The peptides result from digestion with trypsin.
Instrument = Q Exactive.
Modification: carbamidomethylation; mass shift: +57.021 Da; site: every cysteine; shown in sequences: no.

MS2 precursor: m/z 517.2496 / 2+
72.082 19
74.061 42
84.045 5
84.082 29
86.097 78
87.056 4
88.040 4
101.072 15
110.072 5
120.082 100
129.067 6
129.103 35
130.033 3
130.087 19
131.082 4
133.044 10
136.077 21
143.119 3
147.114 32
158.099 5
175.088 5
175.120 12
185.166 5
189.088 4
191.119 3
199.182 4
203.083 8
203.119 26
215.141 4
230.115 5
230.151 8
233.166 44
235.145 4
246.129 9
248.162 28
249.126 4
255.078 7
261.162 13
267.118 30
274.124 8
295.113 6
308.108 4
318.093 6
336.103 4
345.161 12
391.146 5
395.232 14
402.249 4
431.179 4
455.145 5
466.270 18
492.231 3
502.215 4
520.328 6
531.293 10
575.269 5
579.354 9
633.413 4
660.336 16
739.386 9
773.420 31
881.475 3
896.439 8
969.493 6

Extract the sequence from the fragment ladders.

The 2+ precursor ion, m/z 517.2496, has neutral mass 1032.485 Da.

y series, read from the C-terminus, starting from water plus a proton (19.018):
y1 147.114: +128.096 = K
y2 248.162: +101.048 = T
y3 395.232: +147.070 = F
y4 466.270: +71.038 = A
y5 579.354: +113.084 = L/I
y6 739.386: +160.032 = C(+57.02)
Taking the last y ion from MH+ leaves 294.11 = a gap, perhaps F + M(+15.99), or M + Y

Reading from the N-terminal end, the b series starts at a proton (1.007):
b2 295.113: +294.106 = a gap, perhaps F + M(+15.99), or M + Y
b3 455.145: +160.032 = C(+57.02)

Putting the steps together: {294.106}CLAFTK. This is not a full sequence. Mass does not tell L from I, so L stands for either.

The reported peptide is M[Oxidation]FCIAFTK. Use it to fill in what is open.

294.106 = M[Oxidation]F (calculated 294.104)
Whole peptide: calculated 1032.477 Da, measured 1032.485.

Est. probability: 0.90
Peak labels: 74.061: immonium T; 84.082: immonium K-NH3; 86.097: immonium L/I; 120.082: immonium F; 129.103: y1-H2O; 130.087: y1-NH3; 133.044: immonium C(cam); 147.114: y1; 230.151: y2-H2O; 246.129: internal CI-CO; 248.162: y2; 249.126: internal FT; 267.118: a2; 274.124: internal CI; 295.113: b2; 308.108: internal FC; 345.161: internal CIA; 391.146: b3-CH4SO; 395.232: y3; 455.145: b3; 466.270: y4; 492.231: internal FCIA; 575.269: b5-CH4SO; 579.354: y5; 739.386: y6